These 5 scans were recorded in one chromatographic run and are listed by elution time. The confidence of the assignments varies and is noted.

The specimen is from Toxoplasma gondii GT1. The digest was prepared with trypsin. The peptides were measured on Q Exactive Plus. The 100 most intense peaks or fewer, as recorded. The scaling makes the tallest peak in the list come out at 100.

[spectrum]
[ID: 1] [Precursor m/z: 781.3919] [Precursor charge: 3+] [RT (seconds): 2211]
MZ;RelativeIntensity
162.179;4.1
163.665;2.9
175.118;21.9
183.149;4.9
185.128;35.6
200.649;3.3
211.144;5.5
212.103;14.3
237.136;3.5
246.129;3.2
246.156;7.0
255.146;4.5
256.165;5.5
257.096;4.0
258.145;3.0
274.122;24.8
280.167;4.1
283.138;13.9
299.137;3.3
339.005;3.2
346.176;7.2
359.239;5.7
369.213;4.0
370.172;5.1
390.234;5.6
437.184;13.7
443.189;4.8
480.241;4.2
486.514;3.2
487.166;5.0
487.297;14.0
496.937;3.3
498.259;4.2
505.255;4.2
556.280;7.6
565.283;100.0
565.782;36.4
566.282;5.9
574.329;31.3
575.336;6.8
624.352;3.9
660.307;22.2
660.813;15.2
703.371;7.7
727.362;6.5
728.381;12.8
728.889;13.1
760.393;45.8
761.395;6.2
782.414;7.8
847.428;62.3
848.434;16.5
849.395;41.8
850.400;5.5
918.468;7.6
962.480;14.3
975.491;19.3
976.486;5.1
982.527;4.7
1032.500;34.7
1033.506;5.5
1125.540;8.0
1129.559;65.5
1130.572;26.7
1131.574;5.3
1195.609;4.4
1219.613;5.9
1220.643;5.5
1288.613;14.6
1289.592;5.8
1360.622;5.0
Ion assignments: 175.118 y1; 246.156 y2; 359.239 y3; 487.297 y5; 574.329 y6; 703.371 y7; 760.393 y8; 847.428 y9; 918.468 y10; 975.491 y11; 1032.500 y12; 1129.559 y13; 565.283 y13^2+; 185.128 b2; 256.165 b3; 982.527 b11; 556.280 y13-18^2+; 183.149 int(PL-28); 211.144 int(PL); 212.103 int(PGG); 283.138 int(PGGA); 369.213 int(APLS); 370.172 int(PGGAS); 565.782 y13^2+ M+1; 566.282 y13^2+ M+2; 575.336 y6 M+1; 761.395 y8 M+1; 848.434 y9 M+1; 976.486 y11 M+1; 1033.506 y12 M+1; 1130.572 y13 M+1; 1131.574 y13 M+2
Best match: ALAPLSAETGASGSPGGASGESGALAR
Posterior probability: 0.99
Mods: none
Chemical formula: C96H160N30O38
Calculated mass: 2341.1510 Da
Error: +1.2 ppm
Share of listed intensity explained: 67%
Backbone bonds with an ion: 15 of 26
Organism: Toxoplasma gondii

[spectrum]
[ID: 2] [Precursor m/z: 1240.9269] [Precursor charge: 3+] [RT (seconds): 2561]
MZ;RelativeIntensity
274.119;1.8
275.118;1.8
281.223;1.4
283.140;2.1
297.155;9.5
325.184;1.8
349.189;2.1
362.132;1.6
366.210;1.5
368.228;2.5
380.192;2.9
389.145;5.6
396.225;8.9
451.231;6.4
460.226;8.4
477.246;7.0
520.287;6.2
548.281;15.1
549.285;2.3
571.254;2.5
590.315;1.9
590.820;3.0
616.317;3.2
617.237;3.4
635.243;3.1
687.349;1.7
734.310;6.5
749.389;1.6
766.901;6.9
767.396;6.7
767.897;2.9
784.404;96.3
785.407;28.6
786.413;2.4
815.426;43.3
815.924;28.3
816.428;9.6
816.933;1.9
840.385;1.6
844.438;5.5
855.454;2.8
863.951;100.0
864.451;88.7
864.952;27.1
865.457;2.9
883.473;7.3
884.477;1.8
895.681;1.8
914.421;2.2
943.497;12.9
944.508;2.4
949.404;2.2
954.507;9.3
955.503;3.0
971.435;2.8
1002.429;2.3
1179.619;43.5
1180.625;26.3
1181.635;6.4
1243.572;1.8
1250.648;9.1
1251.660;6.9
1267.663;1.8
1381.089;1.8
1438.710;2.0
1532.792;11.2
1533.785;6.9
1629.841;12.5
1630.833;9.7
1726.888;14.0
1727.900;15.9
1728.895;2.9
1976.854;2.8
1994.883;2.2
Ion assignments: 460.226 y4; 616.317 y6; 687.349 y7; 784.404 y8; 883.473 y9; 954.507 y10; 1179.619 y13; 590.315 y13^2+; 1250.648 y14; 1532.792 y17; 766.901 y17^2+; 1629.841 y18; 815.426 y18^2+; 1726.888 y19; 863.951 y19^2+; 274.119 b2; 389.145 b3; 1994.883 b21; 635.243 b5-18; 734.310 b6-18; 949.404 b8-18; 1976.854 b21-18; 283.140 int(PGQ); 297.155 int(QAP); 325.184 int(VPAG); 349.189 int(PPPG); 380.192 int(PPGQ); 396.225 int(PGAAV); 451.231 int(PPGQA); 477.246 int(PPPGQ); 548.281 int(PPPGQA); 549.285 int(PPPGQA) M+1; 767.396 y17^2+ M+1; 767.897 y17^2+ M+2; 785.407 y8 M+1; 786.413 y8 M+2; 815.924 y18^2+ M+1; 816.428 y18^2+ M+2; 816.933 y18^2+ M+3; 864.451 y19^2+ M+1; 864.952 y19^2+ M+2; 865.457 y19^2+ M+3; 884.477 y9 M+1; 955.503 y10 M+1; 1180.625 y13 M+1; 1181.635 y13 M+2; 1251.660 y14 M+1; 1533.785 y17 M+1; 1630.833 y18 M+1; 1727.900 y19 M+1; 1728.895 y19 M+2
Best match: SWDYTVQSGGPSGSAGATGDLPPPGQAPGAAVPAGVNNGR
Posterior probability: 0.90
Mods: none
Chemical formula: C159H242N48O56
Calculated mass: 3719.7564 Da
Error: +0.7 ppm
Share of listed intensity explained: 92%
Backbone bonds with an ion: 13 of 39
Organism: Toxoplasma gondii

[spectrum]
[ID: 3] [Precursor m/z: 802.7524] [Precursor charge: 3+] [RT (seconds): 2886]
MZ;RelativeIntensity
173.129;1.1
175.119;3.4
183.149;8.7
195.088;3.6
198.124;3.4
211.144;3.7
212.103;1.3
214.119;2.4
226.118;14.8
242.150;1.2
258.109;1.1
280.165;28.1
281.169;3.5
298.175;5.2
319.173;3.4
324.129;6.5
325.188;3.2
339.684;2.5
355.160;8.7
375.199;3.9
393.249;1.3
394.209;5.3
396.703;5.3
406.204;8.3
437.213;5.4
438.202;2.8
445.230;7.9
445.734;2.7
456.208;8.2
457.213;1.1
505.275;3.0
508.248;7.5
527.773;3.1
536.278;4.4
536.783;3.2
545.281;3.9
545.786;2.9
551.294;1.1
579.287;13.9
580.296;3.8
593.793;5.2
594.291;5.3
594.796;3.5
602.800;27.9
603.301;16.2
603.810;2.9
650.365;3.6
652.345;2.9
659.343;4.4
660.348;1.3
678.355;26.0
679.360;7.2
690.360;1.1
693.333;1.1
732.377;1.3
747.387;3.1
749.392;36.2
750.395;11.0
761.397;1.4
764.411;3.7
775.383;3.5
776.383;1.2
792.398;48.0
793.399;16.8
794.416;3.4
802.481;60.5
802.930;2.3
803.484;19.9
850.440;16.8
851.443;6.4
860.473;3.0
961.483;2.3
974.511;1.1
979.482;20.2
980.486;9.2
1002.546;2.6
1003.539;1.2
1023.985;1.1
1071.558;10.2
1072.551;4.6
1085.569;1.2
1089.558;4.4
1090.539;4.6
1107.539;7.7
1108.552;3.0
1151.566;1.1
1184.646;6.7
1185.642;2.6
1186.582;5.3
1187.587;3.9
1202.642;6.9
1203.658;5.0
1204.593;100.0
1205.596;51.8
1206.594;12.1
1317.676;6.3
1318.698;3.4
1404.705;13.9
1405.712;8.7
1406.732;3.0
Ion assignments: 175.119 y1; 319.173 y3; 406.204 y4; 505.275 y5; 652.345 y6; 749.392 y7; 375.199 y7^2+; 850.440 y8; 979.482 y9; 1107.539 y10; 1204.593 y11; 602.800 y11^2+; 1317.676 y12; 659.343 y12^2+; 1404.705 y13; 195.088 b2; 324.129 b3; 437.213 b4; 508.248 b5; 579.287 b6; 678.355 b7; 339.684 b7^2+; 792.398 b8; 396.703 b8^2+; 445.230 b9^2+; 1002.546 b10; 1089.558 b11; 545.281 b11^2+; 1202.642 b12; 961.483 y9-18; 1186.582 y11-18; 593.793 y11-18^2+; 594.291 y11-17^2+; 1071.558 b11-18; 536.278 b11-18^2+; 1184.646 b12-18; 551.294 a6; 650.365 a7; 183.149 int(PL-28); 198.124 int(PQ-28); 211.144 int(PL); 212.103 int(NP); 214.119 int(VN); 226.118 int(PQ); 242.150 int(AAV); 258.109 int(QE); 280.165 int(PLS-18); 298.175 int(PLS); 325.188 int(NPL); 355.160 int(PQE); 456.208 int(PQET); 281.169 int(PLS-18) M+1; 445.734 b9^2+ M+1; 457.213 int(PQET) M+1; 536.783 b11-18^2+ M+1; 545.786 b11^2+ M+1; 594.796 y11-17^2+ M+1; 603.301 y11^2+ M+1; 679.360 b7 M+1; 750.395 y7 M+1; 793.399 b8 M+1; 851.443 y8 M+1; 980.486 y9 M+1; 1108.552 y10 M+1; 1185.642 b12-18 M+1; 1187.587 y11-18 M+1; 1205.596 y11 M+1; 1206.594 y11 M+2; 1405.712 y13 M+1
Best match: GHEIAAVNPLSLPQETPFVSGSR
Posterior probability: 0.99
Mods: none
Chemical formula: C106H168N30O34
Calculated mass: 2405.2339 Da
Error: +0.6 ppm
Share of listed intensity explained: 82%
Backbone bonds with an ion: 20 of 22
Organism: Toxoplasma gondii

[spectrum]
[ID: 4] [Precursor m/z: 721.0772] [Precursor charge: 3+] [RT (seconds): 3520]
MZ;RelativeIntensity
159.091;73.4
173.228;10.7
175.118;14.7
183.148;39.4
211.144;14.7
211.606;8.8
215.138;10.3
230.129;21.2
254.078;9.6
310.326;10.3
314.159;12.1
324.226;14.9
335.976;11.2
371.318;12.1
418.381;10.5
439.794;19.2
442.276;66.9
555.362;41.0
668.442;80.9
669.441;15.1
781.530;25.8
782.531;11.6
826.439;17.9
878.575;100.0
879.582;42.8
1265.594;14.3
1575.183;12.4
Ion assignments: 175.118 y1; 442.276 y4; 555.362 y5; 668.442 y6; 781.530 y7; 878.575 y8; 439.794 y8^2+; 826.439 b7; 183.148 int(PL-28); 211.144 int(PL); 324.226 int(PLL); 159.091 immonium W; 669.441 y6 M+1; 782.531 y7 M+1; 879.582 y8 M+1
Best match: LIALHDYPSSWPLLLPAVR
Posterior probability: 0.90
Mods: none
Chemical formula: C104H161N25O25
Calculated mass: 2160.2095 Da
Error: +0.1 ppm
Share of listed intensity explained: 80%
Backbone bonds with an ion: 7 of 18
Organism: Toxoplasma gondii

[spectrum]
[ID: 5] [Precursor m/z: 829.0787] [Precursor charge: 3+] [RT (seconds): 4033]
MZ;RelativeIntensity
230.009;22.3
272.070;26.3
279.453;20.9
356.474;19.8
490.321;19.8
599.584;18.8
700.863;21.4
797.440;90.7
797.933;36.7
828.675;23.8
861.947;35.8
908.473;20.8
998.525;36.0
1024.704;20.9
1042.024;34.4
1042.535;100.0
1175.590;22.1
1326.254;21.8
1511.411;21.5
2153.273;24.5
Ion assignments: 797.440 y14^2+; 861.947 y15^2+; 998.525 y17^2+; 1042.024 y18^2+; 272.070 b2-18
Best match: EC[+57.0215]LSSWEPLVSVLEAYYAGRR
Posterior probability: 0.60